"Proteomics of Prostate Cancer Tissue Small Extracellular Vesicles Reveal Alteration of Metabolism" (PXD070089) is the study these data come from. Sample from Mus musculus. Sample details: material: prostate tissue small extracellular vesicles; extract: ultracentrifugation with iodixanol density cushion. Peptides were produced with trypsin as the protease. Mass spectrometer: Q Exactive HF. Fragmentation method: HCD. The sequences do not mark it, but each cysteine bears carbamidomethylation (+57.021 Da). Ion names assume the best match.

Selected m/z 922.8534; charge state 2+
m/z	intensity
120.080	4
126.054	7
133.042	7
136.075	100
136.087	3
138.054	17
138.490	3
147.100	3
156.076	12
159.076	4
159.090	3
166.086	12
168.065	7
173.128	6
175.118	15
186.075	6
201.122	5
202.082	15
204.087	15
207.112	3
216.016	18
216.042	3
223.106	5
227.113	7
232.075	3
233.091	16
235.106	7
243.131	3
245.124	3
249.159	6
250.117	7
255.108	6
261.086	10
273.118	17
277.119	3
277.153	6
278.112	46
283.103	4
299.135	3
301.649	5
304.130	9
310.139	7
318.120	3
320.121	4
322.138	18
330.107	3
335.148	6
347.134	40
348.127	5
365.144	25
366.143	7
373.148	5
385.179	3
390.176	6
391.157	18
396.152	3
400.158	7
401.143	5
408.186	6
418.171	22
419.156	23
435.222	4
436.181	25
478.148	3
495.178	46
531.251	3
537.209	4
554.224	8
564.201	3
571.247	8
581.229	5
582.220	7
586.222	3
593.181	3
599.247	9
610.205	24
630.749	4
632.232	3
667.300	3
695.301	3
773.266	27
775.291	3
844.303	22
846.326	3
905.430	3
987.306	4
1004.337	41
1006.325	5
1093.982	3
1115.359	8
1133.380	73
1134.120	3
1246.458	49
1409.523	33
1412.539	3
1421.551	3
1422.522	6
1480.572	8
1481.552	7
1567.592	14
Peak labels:
m/z 175.12: y1 +R
m/z 335.15: y2 +C
m/z 495.18: y3 +C
m/z 610.21: y4 +D
m/z 773.27: y5 +Y
m/z 844.30: y6 +A
m/z 1004.34: y7 +C
m/z 1133.38: y8 +E
m/z 1246.46: y9 +I
m/z 1409.52: y10 +Y
m/z 1480.57: y11 +A
m/z 1567.59: y12 +S
m/z 278.11: b2 +YN
m/z 365.14: b3 +S
m/z 436.18: b4 +A
m/z 599.25: b5 +Y
m/z 318.12: y2-NH3
m/z 478.15: y3-NH3
m/z 593.18: y4-NH3
m/z 987.31: y7-NH3
m/z 1115.36: y8-H2O
m/z 775.29: y12-H2O++
m/z 261.09: b2-NH3
m/z 347.13: b3-H2O
m/z 418.17: b4-H2O
m/z 419.16: b4-NH3
m/z 581.23: b5-H2O
m/z 582.22: b5-NH3
m/z 695.30: b6-NH3
m/z 250.12: a2
m/z 408.19: a4
m/z 571.25: a5
m/z 159.08: SA internal
m/z 202.08: NS internal
m/z 207.11: AY-CO internal
m/z 232.08: CA internal
m/z 235.11: AY internal
m/z 243.13: IE internal
m/z 249.16: YI-CO internal
m/z 255.11: NSA-H2O internal
m/z 273.12: NSA internal
m/z 277.15: YI internal
m/z 304.13: SAY-H2O internal
m/z 322.14: SAY internal
m/z 435.22: SAYI internal
m/z 133.04: C(cam) immonium
m/z 136.08: Y immonium
Possible sequences:
1. YNSAYIECAYDCCR (99%)
Molecular formula: C76H109N21O27S3
Calculated monoisotopic mass: 1843.6964 Da
Error: -2.2 ppm
Explained intensity: 73%
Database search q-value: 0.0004
Protein: Mucin-2 (Fcgbpl1, E9PVG8)
Species: Mus musculus
Neutral mass: 1843.692 Da
Cleavage: one end was not made by the enzyme
Order not fixed by the main ion series: Y1-N2